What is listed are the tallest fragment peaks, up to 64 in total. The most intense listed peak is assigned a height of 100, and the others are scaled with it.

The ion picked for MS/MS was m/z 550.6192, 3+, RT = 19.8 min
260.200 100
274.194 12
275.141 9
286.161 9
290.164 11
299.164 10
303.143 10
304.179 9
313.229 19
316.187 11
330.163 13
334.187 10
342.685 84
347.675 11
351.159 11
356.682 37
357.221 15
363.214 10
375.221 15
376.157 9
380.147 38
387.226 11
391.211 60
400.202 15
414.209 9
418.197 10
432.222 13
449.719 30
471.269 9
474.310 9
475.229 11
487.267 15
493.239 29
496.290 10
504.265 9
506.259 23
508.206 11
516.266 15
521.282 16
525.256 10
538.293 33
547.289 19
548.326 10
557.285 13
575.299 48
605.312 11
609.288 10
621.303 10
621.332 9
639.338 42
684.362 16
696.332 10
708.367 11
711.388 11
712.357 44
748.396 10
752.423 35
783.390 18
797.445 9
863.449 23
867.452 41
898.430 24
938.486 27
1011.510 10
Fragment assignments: 260.200 (y2 +LK); 375.221 (y3 +D); 538.293 (y4 +Y); 639.338 (y5 +T); 752.423 (y6 +L); 867.452 (y7 +D); 938.486 (y8 +A); 708.367 (y12(2+)); 391.211 (b3 +AYR); 575.299 (b5 +PS); 712.357 (b6 +H); 356.682 (b6(2+)); 783.390 (b7 +A); 898.430 (b8 +D); 449.719 (b8(2+)); 1011.510 (b9 +L); 506.259 (b9(2+)); 357.221 (y3-H2O); 621.332 (y5-H2O); 557.285 (b5-H2O); 347.675 (b6-H2O(2+)); 363.214 (a3); 684.362 (a6); 380.147 (TYD internal); 621.303 (PSHADL internal)
Call: AYRPSHADLTYDLK (0.99)
Modified residues: none | Calculated monoisotopic mass: 1648.8209 Da | Backbone bonds with an ion: 10 of 13 | Order taken from the database: A1-Y2, P4-S5, L13-K14

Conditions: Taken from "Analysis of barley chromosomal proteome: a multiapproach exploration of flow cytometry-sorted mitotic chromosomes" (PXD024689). The sample under study is from Hordeum vulgare. The digestion used trypsin. The spectra were recorded on maXis.